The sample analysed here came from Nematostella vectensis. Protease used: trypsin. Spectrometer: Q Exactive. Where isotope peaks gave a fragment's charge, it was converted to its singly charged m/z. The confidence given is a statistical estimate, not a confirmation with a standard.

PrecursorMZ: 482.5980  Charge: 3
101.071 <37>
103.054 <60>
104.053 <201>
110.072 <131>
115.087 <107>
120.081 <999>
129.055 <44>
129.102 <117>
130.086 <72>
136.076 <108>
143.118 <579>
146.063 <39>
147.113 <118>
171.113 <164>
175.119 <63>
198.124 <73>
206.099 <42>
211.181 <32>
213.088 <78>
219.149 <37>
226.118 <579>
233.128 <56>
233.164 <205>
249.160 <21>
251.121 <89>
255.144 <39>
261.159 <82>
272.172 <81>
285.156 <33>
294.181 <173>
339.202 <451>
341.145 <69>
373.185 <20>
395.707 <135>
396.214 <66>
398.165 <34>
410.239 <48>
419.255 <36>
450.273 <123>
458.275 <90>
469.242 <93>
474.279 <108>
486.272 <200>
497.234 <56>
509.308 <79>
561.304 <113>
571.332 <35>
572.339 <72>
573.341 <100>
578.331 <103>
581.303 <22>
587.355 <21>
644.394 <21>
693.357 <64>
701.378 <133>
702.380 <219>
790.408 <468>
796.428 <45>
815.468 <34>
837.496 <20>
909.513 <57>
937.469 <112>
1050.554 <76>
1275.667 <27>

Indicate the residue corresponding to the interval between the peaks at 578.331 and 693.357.
Spacing 115.026 -> aspartate (D), residue mass 115.027.

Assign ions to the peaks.
* 101.071 = imm Q
* 120.081 = imm F
* 129.102 = y(1)-18
* 130.086 = y(1)-17
* 143.118 = a(2)
* 147.113 = y(1)
* 171.113 = b(2)
* 198.124 = int(PQ-28)
* 213.088 = int(PD)
* 226.118 = int(PQ)
* 233.164 = int(LF-28)
* 261.159 = int(LF)
* 285.156 = int(QGV)
* 294.181 = y(2)
* 339.202 = int(PQL)
* 341.145 = int(PDQ)
* 395.707 = y(7)^2
* 398.165 = int(PDQG)
* 450.273 = y(4)
* 469.242 = y(8)^2
* 486.272 = int(PQLF)
* 497.234 = int(PDQGV)
* 509.308 = b(5)
* 561.304 = y(5)-17
* 578.331 = y(5)
* 581.303 = y(10)-17^2
* 693.357 = y(6)
* 790.408 = y(7)
* 937.469 = y(8)
* 1050.554 = y(9)
* 1275.667 = y(11)

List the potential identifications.
AVPQLFPDQGVFK
Estimated probability: 99%
Lower-ranked matches: none

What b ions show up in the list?
b2 and b5.

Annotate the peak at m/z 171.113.
m/z 171.113 represents b(2), namely the first 2 residues (AV), charge 1+.